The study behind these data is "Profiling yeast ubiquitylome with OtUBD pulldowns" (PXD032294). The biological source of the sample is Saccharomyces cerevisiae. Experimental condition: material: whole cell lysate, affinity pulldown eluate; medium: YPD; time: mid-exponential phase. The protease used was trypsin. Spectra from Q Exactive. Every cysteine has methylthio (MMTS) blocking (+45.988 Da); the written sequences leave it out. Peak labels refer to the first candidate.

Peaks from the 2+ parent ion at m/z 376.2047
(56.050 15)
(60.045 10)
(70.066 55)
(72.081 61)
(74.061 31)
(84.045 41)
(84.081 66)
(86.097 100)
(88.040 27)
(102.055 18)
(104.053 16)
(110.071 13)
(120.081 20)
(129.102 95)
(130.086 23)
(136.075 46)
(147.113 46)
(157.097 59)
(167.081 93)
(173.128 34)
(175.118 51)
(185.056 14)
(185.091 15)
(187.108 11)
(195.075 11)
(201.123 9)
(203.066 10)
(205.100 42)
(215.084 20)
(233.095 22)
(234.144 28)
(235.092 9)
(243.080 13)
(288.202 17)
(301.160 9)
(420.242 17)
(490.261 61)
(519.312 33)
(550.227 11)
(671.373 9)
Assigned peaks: {"y1 +K": 147.113, "y2 +S": 234.144, "y4 +SV": 420.242, "y5 +V": 519.312, "b2 +TM": 233.095, "y1-18": 129.102, "y1-17": 130.086, "b2-18": 215.084, "a1": 74.061, "a2": 205.100, "imm(S)": 60.045, "imm(V)": 72.081, "imm(K-17)": 84.081, "imm(M)": 104.053}
Peptide: TMVSVSK
Probability correct: 0.99
Alternative assignments: none close
Modifications: none | Molecular formula: C31H58N8O11S | Precursor error: +0.4 ppm | Matched intensity: 40% | Bond coverage: 4 of 6 | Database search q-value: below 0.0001 | Source protein: Nonsense-mediated mRNA decay protein 5 (NMD5, P46970) | Residues: 101-107 | Organism: Saccharomyces cerevisiae | Order not shown by the fragments: T1-M2, S4-V5